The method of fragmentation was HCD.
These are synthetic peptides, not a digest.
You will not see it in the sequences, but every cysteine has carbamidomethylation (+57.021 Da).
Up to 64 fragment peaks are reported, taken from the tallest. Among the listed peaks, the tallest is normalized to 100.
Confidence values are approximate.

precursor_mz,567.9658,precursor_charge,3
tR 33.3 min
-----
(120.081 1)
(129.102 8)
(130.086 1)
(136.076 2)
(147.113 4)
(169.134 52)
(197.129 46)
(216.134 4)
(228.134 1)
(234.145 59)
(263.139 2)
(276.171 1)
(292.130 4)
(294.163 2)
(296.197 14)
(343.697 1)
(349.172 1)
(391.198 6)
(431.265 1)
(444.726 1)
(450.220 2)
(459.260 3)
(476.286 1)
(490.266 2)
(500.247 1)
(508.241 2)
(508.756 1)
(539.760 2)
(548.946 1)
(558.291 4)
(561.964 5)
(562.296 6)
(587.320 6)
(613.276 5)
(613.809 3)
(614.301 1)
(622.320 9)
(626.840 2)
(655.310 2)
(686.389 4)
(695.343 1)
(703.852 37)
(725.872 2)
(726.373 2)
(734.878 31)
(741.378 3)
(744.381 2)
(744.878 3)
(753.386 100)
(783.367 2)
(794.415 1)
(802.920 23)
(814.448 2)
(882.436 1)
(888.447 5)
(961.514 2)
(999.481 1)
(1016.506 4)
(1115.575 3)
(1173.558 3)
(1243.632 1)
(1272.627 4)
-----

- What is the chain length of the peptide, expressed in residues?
  Residues: 14.

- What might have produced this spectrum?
  PVVYQVQFKYTDSK
Est. probability: 0.99
Other contenders: none

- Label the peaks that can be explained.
  120.081 Imm-F
129.102 y1-H2O
130.086 y1-NH3
136.076 Imm-Y
147.113 y1
169.134 a2
197.129 b2
216.134 y2-H2O
228.134 int QV
234.145 y2
263.139 int VY
276.171 int FK
292.130 int YQ
296.197 b3
349.172 y3
391.198 int VYQ
431.265 a4
444.726 y7++
450.220 y4
459.260 b4
490.266 int VVYQ
500.247 y8-NH3++
508.241 int KYTD
508.756 y8++
558.291 y9++
561.964 parent-H2O+++
562.296 parent-NH3+++
587.320 b5
613.809 y10-NH3++
622.320 y10++
626.840 b10++
686.389 b6
695.343 y11-NH3++
703.852 y11++
725.872 b12-H2O++
726.373 b12-H2O++ 13C
734.878 b12++
741.378 y6
744.381 y12-H2O++
744.878 y12-NH3++
753.386 y12++
794.415 y13-NH3++
802.920 y13++
814.448 b7
888.447 y7
961.514 b8
999.481 y8-NH3
1016.506 y8
1115.575 y9
1243.632 y10

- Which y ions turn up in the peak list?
  y1, y2, y3, y4, y6, y7, y8, y9, y10, y11, y12 and y13.

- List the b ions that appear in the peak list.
  b2, b3, b4, b5, b6, b7, b8, b10 and b12.

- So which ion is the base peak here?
  It is y12++ at m/z 753.386: the last 12 residues (VYQVQFKYTDSK), charge 2+.

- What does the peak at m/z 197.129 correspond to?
  You are looking at b2 at m/z 197.129, which corresponds to the first 2 residues (PV), charge 1+.